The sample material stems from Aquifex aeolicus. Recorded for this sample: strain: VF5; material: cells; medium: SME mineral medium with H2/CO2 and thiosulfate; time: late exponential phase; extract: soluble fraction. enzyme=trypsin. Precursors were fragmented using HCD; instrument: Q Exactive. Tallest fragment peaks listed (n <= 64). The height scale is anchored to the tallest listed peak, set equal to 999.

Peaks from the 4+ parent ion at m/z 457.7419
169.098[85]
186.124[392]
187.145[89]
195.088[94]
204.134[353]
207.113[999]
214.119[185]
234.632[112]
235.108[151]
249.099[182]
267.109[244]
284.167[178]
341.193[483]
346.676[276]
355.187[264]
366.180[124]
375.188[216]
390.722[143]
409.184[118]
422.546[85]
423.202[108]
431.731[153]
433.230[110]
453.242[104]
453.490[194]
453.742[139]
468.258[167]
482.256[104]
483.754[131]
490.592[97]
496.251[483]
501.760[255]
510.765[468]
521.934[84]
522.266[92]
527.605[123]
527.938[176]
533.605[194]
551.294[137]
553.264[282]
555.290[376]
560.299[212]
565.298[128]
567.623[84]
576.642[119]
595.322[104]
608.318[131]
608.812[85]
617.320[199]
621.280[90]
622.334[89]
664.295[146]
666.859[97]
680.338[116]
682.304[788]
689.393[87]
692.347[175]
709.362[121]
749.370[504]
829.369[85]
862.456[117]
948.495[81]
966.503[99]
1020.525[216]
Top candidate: TKEHVNVGTIGHVDHGK
Confidence in the match: confident
Modified residues: none; Calculated monoisotopic mass: 1826.9387 Da; Share of listed intensity explained: 65%; Bond coverage: 13 of 16; From protein: Elongation factor Tu (tufA, O66429); Position in protein: 9-25; Protein's organism: Aquifex aeolicus; Precursor neutral mass: 1826.938 Da; Order not fixed by the main ion series: T1-K2, V13-D14, G16-K17
Annotated peaks:
749.370	y(7)
341.193	y(3)
496.251	b(4)
510.765	y(10)^2
186.124	y(2)-H2O
555.290	y(5)
204.134	y(2)
346.676	y(6)^2
355.187	b(6)^2
501.760	y(10)-H2O^2
267.109	internal EH
1020.525	y(10)
375.188	y(7)^2
560.299	y(11)^2
617.320	y(12)^2
453.490	precursor-NH3^4
533.605	y(15)^3
214.119	internal VN
249.099	internal EH-H2O
692.347	y(6)
468.258	a(4)
431.731	y(8)^2
453.742	precursor-NH3^4 isotope
551.294	y(11)-H2O^2
608.318	y(12)-H2O^2
483.754	b(9)^2
366.180	y(7)-H2O^2
709.362	b(6)
409.184	internal GHVD
862.456	y(8)
433.230	b(8)^2
595.322	b(5)
482.256	y(9)^2
453.242	precursor-H2O^4
966.503	b(9)
490.592	y(14)^3
666.859	y(13)^2
195.088	internal GH
608.812	y(12)-NH3^2
948.495	b(9)-H2O